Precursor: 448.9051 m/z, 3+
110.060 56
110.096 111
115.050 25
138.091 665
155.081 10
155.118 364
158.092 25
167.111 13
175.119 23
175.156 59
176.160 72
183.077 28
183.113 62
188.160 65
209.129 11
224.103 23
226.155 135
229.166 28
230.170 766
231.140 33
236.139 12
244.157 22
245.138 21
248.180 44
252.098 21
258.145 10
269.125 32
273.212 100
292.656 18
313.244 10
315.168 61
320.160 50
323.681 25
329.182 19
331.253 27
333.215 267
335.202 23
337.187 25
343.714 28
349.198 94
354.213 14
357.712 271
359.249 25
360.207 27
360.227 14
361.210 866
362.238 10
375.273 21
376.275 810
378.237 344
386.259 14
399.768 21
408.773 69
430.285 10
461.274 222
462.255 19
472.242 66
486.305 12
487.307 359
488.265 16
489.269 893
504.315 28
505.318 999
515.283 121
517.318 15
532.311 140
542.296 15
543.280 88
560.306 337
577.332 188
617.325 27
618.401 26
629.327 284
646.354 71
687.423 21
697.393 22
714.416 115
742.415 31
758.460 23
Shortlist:
- (tmt)-MQAS(ph)IEK(tmt) [99%]
Chemical formula: C49[13C]8H100N11[15N]2O19PS; Mass error: +0.7 ppm; Share of listed intensity explained: 62%; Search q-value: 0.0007; From protein: Nucleophosmin (NPM1, P06748); Protein positions: 251-257; Organism: Homo sapiens; Precursor neutral mass: 1343.693 Da
Peak annotations: 230.170 whole tag; 244.157 y2-H2O++; 333.215 a1; 359.249 y1-NH3; 361.210 b1; 376.275 y1; 461.274 a2; 472.242 b2-NH3; 487.307 y2-H2O; 489.269 b2; 505.318 y2; 532.311 a3; 542.296 b3-H2O; 543.280 b3-NH3; 560.306 b3; 618.401 y3; 629.327 b4-H3PO4; 687.423 y4-H3PO4; 742.415 b5-H3PO4; 758.460 y5-H3PO4

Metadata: Sampled organism(s): Homo sapiens. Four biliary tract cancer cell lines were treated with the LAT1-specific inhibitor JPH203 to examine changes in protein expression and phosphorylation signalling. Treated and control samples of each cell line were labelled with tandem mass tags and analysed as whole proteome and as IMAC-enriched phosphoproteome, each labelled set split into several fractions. Sample details: strain: KKU-213; material: biliary tract cancer cells; extract: IMAC phosphopeptide enrichment. Digestion: trypsin. Spectra were acquired on Q Exactive.